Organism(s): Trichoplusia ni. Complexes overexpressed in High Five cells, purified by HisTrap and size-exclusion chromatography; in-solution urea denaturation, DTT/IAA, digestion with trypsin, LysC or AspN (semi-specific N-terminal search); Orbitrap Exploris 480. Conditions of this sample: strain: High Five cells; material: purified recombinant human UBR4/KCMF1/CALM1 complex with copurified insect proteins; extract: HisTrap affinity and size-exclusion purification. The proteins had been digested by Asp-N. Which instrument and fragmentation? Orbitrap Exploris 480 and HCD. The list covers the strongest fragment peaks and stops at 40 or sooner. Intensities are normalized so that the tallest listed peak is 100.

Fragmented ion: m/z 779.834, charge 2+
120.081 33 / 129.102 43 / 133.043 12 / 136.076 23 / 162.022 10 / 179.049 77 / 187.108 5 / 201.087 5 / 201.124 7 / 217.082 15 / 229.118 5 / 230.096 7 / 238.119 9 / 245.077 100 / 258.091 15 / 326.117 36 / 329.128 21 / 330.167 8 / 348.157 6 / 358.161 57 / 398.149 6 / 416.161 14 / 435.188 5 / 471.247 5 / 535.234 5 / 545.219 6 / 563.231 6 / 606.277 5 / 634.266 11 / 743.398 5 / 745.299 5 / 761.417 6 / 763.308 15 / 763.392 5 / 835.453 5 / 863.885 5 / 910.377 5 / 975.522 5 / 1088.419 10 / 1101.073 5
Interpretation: DELLPC[Carbamidomethyl]ASFAEFC[Carbamidomethyl] [0.90]
PTMs: carbamidomethylation on C6 and carbamidomethylation on C13
Chemical formula: C68H99N15O23S2
Calculated mass: 1557.6480 Da
Explained intensity: 71%
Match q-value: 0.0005
From protein: Protein purity of essence (LOC113494523, A0A7E5VK81)
Protein positions: 5225-5237
Species: Trichoplusia ni
Measured neutral mass: 1557.653 Da
Ion assignments: 179.049 = y1; 326.117 = y2; 1088.419 = y9; 245.077 = b2; 358.161 = b3; 471.247 = b4; 217.082 = a2; 330.167 = a3; 201.087 = internal AE; 230.096 = internal PC[Carbamidomethyl]-28; 258.091 = internal PC[Carbamidomethyl]; 329.128 = internal PC[Carbamidomethyl]A; 348.157 = internal FAE; 416.161 = internal PC[Carbamidomethyl]AS; 435.188 = internal SFAE; 563.231 = internal PC[Carbamidomethyl]ASF; 634.266 = internal PC[Carbamidomethyl]ASFA; 120.081 = imm. F; 133.043 = imm. C(cam)